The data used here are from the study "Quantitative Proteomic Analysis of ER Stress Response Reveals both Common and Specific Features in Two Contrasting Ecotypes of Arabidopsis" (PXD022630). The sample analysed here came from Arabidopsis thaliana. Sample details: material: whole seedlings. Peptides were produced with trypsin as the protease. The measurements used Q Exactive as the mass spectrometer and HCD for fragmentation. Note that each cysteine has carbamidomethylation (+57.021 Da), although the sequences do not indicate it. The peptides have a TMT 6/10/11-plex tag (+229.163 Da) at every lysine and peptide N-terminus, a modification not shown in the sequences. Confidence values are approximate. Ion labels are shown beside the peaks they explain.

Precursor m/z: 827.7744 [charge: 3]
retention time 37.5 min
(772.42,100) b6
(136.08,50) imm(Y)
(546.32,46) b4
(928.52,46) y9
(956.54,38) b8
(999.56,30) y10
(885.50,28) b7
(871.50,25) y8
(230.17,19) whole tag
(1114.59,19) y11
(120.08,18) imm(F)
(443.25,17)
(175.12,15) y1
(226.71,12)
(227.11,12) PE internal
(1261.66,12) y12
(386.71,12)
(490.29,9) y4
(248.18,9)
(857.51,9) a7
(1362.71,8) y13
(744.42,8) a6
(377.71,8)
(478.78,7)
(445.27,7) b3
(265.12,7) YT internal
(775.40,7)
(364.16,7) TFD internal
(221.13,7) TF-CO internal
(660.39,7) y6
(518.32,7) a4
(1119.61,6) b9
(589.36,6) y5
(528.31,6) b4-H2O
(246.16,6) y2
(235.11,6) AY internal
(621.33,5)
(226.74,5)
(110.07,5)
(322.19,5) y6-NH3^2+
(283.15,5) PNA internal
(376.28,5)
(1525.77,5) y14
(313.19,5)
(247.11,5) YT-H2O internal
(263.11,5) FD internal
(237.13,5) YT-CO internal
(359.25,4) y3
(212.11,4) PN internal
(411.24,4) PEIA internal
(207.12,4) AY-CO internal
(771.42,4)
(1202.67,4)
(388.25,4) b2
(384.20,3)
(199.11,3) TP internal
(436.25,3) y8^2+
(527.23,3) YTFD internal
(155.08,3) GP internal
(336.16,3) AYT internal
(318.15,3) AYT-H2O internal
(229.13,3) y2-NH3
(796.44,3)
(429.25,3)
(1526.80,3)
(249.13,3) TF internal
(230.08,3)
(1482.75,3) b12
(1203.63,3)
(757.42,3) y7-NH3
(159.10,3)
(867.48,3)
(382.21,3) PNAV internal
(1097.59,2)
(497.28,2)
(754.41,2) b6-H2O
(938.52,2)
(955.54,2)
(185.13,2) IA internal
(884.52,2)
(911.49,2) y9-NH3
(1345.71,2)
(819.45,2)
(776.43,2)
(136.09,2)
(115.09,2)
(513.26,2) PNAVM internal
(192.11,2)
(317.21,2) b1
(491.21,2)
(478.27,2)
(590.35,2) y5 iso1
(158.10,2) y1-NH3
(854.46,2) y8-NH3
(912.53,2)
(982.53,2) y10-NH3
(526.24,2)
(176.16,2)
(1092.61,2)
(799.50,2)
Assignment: SAGTPEIAYTFDAGPNAVMIAR [almost certain]
Modified residues: only the fixed ones; Bonds covered: 19 of 21; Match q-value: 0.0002; Organism: Arabidopsis thaliana; Precursor neutral mass: 2480.301 Da; Residues the ladder does not order: P5-E6, P15-N16